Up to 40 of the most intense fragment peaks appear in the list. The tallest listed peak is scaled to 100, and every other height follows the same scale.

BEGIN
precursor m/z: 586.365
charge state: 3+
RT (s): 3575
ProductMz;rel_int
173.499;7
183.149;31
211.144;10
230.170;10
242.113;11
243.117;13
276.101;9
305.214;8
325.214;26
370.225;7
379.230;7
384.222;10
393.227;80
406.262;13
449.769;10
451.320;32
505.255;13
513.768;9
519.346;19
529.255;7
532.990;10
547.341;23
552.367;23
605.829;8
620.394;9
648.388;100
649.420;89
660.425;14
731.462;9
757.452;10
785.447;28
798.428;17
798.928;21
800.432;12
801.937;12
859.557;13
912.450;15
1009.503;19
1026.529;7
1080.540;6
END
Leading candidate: (tmtpro)-TLEHLPIPTK(tmtpro), 99%
Elemental formula: C69[13C]14H139N15[15N]4O21; Calculated mass: 1756.0744 Da; Bonds covered: 8 of 9; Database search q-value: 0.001; Precursor neutral mass: 1756.073 Da
Assignments: 183.149 = int(LP-CO); 211.144 = int(LP); 305.214 = tag ion; 325.214 = y3^2; 384.222 = b4-H2O^2; 393.227 = b4^2; 406.262 = b1; 449.769 = b5^2; 451.320 = y1; 519.346 = b2; 552.367 = y2; 620.394 = a3; 648.388 = b3; 649.420 = y3; 757.452 = a4; 785.447 = b4; 859.557 = y5

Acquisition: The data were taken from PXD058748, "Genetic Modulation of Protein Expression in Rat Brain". Sampled organism(s): Rattus norvegicus. Sample details: material: whole brain. Digestion: trypsin. How were the spectra acquired? On Orbitrap Fusion, using HCD.